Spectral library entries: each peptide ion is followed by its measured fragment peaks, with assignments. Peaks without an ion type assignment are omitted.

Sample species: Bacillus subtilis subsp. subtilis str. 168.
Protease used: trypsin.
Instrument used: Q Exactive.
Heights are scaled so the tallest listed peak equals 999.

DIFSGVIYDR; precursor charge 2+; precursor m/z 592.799
120.082 544 immonium F
175.120 375 y1
201.124 999 a2
229.119 199 b2
566.291 142 y4
722.385 178 y6
809.413 329 y7
956.490 341 y8
Posterior probability: 99%

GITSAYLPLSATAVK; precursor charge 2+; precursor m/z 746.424
136.076 121 immonium Y
143.118 402 a2
147.113 49 y1
161.092 26 internal TS-28
171.077 165 internal TS-18
171.113 254 b2
183.149 38 internal LP-28
187.144 62 internal IT-28
189.087 46 internal TS
197.129 32 internal IT-18
211.144 41 internal LP
215.139 38 internal IT
235.109 33 internal AY
242.114 150 internal TSA-18
246.182 26 y2
254.150 77 b3-18
260.124 74 internal TSA
272.160 119 b3
298.176 70 internal PLS
317.217 42 y3
322.140 75 internal SAY
341.181 80 b4-18
369.216 37 internal PLSA
402.237 44 a5
412.219 146 b5-18
418.267 88 y4
423.188 40 internal TSAY
430.230 69 b5
470.261 28 internal PLSAT
489.306 42 y5
541.299 111 internal PLSATA
565.300 31 a6
575.285 73 b6-18
576.341 86 y6
593.299 47 b6
768.461 25 y8-18
786.473 999 y8
899.556 290 y9
1062.621 376 y10
1133.657 120 y11
1220.685 114 y12
1321.739 38 y13
Posterior probability: 99%